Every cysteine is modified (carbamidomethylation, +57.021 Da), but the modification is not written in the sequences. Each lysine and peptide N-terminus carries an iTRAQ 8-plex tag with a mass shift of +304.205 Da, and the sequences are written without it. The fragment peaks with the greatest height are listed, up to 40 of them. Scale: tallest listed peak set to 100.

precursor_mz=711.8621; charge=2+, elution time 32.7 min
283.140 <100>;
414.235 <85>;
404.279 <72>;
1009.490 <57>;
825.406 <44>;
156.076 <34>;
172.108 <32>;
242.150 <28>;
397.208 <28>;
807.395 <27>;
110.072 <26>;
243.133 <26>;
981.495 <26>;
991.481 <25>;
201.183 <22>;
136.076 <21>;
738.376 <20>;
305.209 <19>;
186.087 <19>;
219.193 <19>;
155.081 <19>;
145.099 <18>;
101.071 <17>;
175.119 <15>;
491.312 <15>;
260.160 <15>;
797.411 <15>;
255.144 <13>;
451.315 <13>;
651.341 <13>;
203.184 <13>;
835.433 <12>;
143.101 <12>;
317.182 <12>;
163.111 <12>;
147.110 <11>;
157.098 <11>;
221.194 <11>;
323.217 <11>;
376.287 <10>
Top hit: VSCSSPSPGQL, 99%
Modifications: only the fixed ones; Matched intensity: 67%; Protein: Putative basement membrane-specific heparan sulfate proteoglycan core protein isoform X11 (C7M84_005268, A0A3R7SUV3); Residues: 834-844; Organism: Penaeus vannamei; Precursor neutral mass: 1421.710 Da
Ion assignments: imm(Q) 101.071; PG internal 155.081; GQ internal 186.087; y2-H2O 242.150; y2-NH3 243.133; y2 260.160; PGQ internal 283.140; y3 317.182; a1 376.287; y4-NH3 397.208; b1 404.279; y4 414.235; b2 491.312; b3 651.341; b4 738.376; a5 797.411; b5-H2O 807.395; b5 825.406; a7 981.495; b7-H2O 991.481; b7 1009.490

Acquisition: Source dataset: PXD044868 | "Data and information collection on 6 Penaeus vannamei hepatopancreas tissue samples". Organism of origin: Penaeus vannamei. Shrimp (Penaeus vannamei) were injected with dsRNA against interferon regulatory factor (PvIRF) or control EGFP dsRNA, then infected with white spot syndrome virus 12 h later. Hepatopancreas was collected 12 h after infection, pooled into three subgroups per group, and profiled by iTRAQ quantitative proteomics. Recorded for this sample: material: hepatopancreas; treatment: white spot syndrome virus infection; time: 12 h post infection. Enzyme used for proteolysis: trypsin. Spectrometer: Q Exactive HF.